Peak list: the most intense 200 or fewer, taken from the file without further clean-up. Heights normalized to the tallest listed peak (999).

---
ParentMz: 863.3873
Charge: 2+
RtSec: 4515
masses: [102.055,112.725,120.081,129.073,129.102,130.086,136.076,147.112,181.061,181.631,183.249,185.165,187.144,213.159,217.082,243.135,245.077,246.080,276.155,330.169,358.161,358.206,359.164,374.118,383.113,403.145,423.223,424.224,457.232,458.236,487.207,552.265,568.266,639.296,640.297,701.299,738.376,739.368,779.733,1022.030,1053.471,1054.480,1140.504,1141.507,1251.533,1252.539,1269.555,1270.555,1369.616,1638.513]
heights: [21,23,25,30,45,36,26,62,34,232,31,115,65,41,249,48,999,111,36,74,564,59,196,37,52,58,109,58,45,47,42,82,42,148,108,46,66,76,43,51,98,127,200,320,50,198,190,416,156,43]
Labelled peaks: y1 147.112, y2 276.155, y3 423.223, y4 552.265, y5 639.296, y9 1053.471, y10 1140.504, y11 1269.555, b2 245.077, b3 358.161, b4 457.232, y1-H2O 129.102, y1-NH3 130.086, y11-H2O 1251.533, b5-H2O 568.266, a2 217.082, a3 330.169, int LV-CO 185.165, int LV 213.159, int EL 243.135, int ESGE 403.145, Imm-E 102.055, Imm-F 120.081, b2 iso1 246.080, b3 iso1 359.164, y3 iso1 424.224, y5 iso1 640.297, y9 iso1 1054.480
What it could be: {"DELVESGEEVSEFEK": 0.99}
PTMs: none; Elemental formula: C73H112N16O32; Error: -1.6 ppm; Matched intensity: 65%; Bond coverage: 10 of 14; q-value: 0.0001; Measured neutral mass: 1724.760 Da

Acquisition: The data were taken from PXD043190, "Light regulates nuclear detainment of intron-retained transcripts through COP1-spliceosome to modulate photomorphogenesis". The origin of the sample is Arabidopsis thaliana. The sample: genotype: DCS1 overexpression (YFP tag); treatment: immunoprecipitation bait DCS1 (YFP tag). Protease used: trypsin. These are HCD spectra acquired on Orbitrap Fusion.